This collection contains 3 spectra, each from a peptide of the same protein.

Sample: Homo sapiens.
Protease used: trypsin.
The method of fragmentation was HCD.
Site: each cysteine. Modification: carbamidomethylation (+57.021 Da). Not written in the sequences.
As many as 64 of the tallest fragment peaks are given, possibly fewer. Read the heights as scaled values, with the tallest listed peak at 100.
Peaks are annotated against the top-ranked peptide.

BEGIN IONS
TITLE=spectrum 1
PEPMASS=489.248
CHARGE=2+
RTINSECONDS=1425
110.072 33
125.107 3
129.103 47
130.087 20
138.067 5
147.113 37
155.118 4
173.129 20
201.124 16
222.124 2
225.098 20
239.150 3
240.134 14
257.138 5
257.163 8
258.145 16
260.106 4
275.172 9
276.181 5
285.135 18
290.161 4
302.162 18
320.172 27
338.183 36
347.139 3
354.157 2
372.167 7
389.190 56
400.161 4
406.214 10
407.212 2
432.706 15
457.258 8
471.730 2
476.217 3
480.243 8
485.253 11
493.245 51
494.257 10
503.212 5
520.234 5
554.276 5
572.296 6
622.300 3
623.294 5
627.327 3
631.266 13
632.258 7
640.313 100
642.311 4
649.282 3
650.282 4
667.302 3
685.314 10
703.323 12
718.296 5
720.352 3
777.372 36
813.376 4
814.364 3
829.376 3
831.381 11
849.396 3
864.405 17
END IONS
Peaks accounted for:
- 110.072: Imm-H
- 129.103: y1-18
- 130.087: y1-17
- 147.113: y1
- 173.129: a2
- 201.124: b2
- 225.098: SH internal
- 257.138: HF-28 internal
- 257.163: y2-18
- 258.145: y2-17
- 260.106: MQ internal
- 275.172: y2
- 285.135: HF internal
- 320.172: b3-18
- 338.183: b3
- 347.139: SMQ internal
- 354.157: SHF-18 internal
- 372.167: SHF internal
- 389.190: y6(2+)
- 406.214: y3
- 432.706: y7(2+)
- 457.258: a4
- 476.217: y4-17
- 480.243: parent-18(2+)
- 485.253: b4
- 493.245: y4
- 503.212: HFSM internal
- 554.276: b5-18
- 622.300: y5-18
- 640.313: y5
- 685.314: b6-18
- 703.323: b6
- 777.372: y6
- 813.376: b7-18
- 814.364: b7-17
- 831.381: b7
- 864.405: y7
Peptide: LSHFSMQK, high, 99%

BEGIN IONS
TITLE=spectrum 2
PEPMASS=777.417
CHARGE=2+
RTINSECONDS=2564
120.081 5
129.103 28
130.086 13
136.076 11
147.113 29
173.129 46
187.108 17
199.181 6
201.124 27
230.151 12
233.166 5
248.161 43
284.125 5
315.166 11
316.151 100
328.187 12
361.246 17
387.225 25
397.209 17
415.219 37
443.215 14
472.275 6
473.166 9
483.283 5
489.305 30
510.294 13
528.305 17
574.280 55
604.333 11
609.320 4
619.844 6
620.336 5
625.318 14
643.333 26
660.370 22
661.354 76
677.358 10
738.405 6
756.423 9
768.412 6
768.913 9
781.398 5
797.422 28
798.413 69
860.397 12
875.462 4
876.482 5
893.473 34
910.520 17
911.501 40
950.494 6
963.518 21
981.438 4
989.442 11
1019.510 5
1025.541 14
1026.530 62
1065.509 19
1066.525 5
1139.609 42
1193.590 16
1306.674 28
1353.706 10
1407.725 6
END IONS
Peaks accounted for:
- 129.103: y1-18
- 130.086: y1-17
- 147.113: y1
- 173.129: a2
- 201.124: b2
- 230.151: y2-18
- 248.161: y2
- 316.151: b3
- 328.187: LDV internal
- 361.246: y3
- 387.225: a4
- 397.209: b4-18
- 415.219: b4
- 443.215: DVLD internal
- 472.275: y4-17
- 489.305: y4
- 510.294: b5-18
- 528.305: b5
- 604.333: y5
- 619.844: y11(2+)
- 625.318: b6-18
- 643.333: b6
- 661.354: y6
- 677.358: y12(2+)
- 738.405: b7-18
- 756.423: b7
- 768.412: parent-18(2+)
- 768.913: parent-18(2+) iso1
- 781.398: y7-17
- 798.413: y7
- 875.462: b8-18
- 893.473: b8
- 911.501: y8
- 950.494: b9
- 1026.530: y9
- 1139.609: y10
- 1193.590: b11
- 1306.674: b12
- 1353.706: y12
- 1407.725: b13
Peptide: SLDVLDLHGN[Deamidated]QITK, high, 99%

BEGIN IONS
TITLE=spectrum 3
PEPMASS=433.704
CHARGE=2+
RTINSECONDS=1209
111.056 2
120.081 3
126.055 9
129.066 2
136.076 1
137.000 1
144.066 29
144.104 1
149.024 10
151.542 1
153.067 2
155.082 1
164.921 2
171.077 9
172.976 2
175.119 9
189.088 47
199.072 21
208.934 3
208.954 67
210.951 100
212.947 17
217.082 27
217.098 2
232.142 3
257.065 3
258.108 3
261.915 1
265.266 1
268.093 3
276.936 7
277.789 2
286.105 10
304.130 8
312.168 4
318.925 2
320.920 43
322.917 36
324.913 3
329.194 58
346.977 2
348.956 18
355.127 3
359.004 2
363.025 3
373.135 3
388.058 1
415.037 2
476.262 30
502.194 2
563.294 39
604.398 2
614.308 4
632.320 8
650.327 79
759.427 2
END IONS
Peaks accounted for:
- 120.081: Imm-F
- 155.082: PG internal
- 175.119: y1
- 189.088: a2
- 199.072: b2-18
- 217.082: b2
- 232.142: y2
- 286.105: b3-18
- 312.168: y3-17
- 329.194: y3
- 373.135: b4-18
- 476.262: y4
- 563.294: y5
- 632.320: y6-18
- 650.327: y6
Peptide: DTSSFPGR, high, 99%

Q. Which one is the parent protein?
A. Leucine-rich repeat-containing protein 49 (LRRC49, Q8IUZ0).

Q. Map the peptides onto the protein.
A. DTSSFPGR (43-50), SLDVLDLHGNQITK (179-192), LSHFSMQK (519-526).

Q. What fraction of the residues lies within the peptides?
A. 30 of 686 residues; coverage 4%.